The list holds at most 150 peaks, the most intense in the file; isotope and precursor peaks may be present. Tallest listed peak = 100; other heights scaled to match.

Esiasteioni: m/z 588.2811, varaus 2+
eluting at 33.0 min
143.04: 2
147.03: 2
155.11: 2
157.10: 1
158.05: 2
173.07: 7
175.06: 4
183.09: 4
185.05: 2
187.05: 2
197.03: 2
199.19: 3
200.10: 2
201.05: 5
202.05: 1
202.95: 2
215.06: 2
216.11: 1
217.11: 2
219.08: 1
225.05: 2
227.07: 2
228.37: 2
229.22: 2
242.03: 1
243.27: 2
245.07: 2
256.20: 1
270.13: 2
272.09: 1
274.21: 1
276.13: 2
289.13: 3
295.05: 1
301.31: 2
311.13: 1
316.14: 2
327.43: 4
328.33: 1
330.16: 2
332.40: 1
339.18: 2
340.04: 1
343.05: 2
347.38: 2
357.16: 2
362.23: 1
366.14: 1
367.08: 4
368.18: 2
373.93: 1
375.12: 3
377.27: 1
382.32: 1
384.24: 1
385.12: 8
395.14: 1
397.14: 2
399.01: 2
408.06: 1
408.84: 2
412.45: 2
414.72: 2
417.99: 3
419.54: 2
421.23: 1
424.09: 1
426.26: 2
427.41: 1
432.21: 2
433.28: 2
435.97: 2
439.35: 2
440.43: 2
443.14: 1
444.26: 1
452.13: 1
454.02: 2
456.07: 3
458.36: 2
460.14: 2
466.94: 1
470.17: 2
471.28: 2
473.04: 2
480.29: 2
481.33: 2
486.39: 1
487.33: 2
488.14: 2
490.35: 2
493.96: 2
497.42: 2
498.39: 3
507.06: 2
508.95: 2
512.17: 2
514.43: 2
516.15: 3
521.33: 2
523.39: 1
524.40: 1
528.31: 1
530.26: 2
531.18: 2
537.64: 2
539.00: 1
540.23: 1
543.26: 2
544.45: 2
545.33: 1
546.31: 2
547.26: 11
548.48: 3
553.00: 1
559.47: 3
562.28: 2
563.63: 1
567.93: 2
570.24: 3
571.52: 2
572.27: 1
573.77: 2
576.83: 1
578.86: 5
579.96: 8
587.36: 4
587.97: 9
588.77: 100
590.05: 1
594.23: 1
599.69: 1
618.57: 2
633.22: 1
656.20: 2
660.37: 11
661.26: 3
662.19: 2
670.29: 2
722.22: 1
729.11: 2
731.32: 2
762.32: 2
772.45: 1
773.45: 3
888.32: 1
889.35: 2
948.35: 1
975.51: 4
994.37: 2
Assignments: 175.06 y(1); 289.13 y(2); 547.26 y(4); 660.37 y(5); 773.45 y(6); 975.51 y(8); 201.05 b(2); 516.15 b(5); 157.10 y(1)-H2O; 183.09 b(2)-H2O; 270.13 b(3)-H2O; 385.12 b(4)-H2O; 173.07 a(2); 375.12 a(4); 661.26 y(5)+i
Ranking:
1) EASDLLEQ[Deamidated]NR	0.65
2) EASDLLEQN[Deamidated]R	0.30
Protein: Myosin phosphatase Rho-interacting protein (MPRIP, Q6WCQ1) | Residues: 689-698 | Precursor neutral mass: 1174.548 Da

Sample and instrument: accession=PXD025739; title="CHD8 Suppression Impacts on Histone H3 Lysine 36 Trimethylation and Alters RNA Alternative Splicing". Origin (species): Homo sapiens. The sample: strain: iPSC-derived neural progenitor line GM8330-8; material: nuclear fraction; treatment: CHD8 immunoprecipitation (antibody NB100-60417, N-terminal); extract: co-immunoprecipitate, in-gel trypsin digest. Peptides were produced with trypsin as the protease. The fragmentation method was HCD, and the measurements were made on Orbitrap Fusion. Fragment masses are of low resolution, good to about 0.5 m/z.